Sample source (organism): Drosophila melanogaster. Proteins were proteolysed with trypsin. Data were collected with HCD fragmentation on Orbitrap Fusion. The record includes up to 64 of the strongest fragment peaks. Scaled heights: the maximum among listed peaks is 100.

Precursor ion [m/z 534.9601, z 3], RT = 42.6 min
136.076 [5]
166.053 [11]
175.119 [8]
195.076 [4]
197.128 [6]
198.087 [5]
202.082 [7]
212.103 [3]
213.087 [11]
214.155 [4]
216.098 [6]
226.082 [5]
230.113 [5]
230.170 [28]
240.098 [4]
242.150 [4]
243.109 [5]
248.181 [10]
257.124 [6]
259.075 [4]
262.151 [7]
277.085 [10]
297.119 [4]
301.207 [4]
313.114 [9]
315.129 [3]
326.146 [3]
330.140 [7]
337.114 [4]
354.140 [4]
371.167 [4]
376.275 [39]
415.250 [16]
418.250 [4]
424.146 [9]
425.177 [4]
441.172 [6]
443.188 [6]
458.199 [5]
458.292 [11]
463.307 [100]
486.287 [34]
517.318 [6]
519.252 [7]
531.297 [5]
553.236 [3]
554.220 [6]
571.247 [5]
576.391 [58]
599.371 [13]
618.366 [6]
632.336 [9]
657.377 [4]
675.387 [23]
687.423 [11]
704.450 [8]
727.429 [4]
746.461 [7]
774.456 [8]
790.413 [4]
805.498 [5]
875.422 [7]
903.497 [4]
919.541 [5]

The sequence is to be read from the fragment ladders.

The precursor sits at m/z 534.9601 with charge 3+, so the neutral mass is 1601.858 Da.

Beginning at water plus a proton (19.018), read the y ions from the C-terminus:
y1 376.275: +357.257 = K(+229.16)
y2 463.307: +87.032 = S
y3 576.391: +113.084 = L/I
y4 704.450: +128.059 = Q
y5 805.498: +101.048 = T
y6 919.541: +114.043 = N
Taking the last y ion from MH+ leaves 683.32 = an unassigned stretch

Starting from a proton (1.007), the b series reads from the N-terminus:
b? 315.129: +314.122 = a gap that could be Q + W
b? 443.188: +128.059 = Q
b? 571.247: +128.059 = Q

b 571.247 plus y 919.541 differs from the neutral mass plus two protons by 113.09 = L/I

Partial sequence: [314.122]QQLNTQLSK[TMT6plex]. Any L could be I.

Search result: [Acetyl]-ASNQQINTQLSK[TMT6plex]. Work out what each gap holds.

314.122 = [Acetyl]-ASN (calculated 314.123)
The whole peptide comes to 1601.858 Da, against 1601.858 measured.

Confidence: 0.99
Assigned peaks: 198.087 -> internal-NT-H2O | 202.082 -> internal-SN | 212.103 -> internal-TQ-H2O | 214.155 -> internal-QI-CO | 216.098 -> internal-NT | 230.113 -> internal-TQ | 230.170 -> intact tag | 242.150 -> internal-QI | 243.109 -> internal-NQ | 257.124 -> internal-QQ | 297.119 -> b_3-H2O | 315.129 -> b_3 | 330.140 -> internal-SNQ | 371.167 -> internal-NQQ | 376.275 -> y_1 | 425.177 -> b_4-H2O | 443.188 -> b_4 | 458.199 -> internal-SNQQ | 463.307 -> y_2 | 553.236 -> b_5-H2O | 554.220 -> b_5-NH3 | 571.247 -> b_5 | 576.391 -> y_3 | 687.423 -> y_4-NH3 | 704.450 -> y_4 | 805.498 -> y_5 | 919.541 -> y_6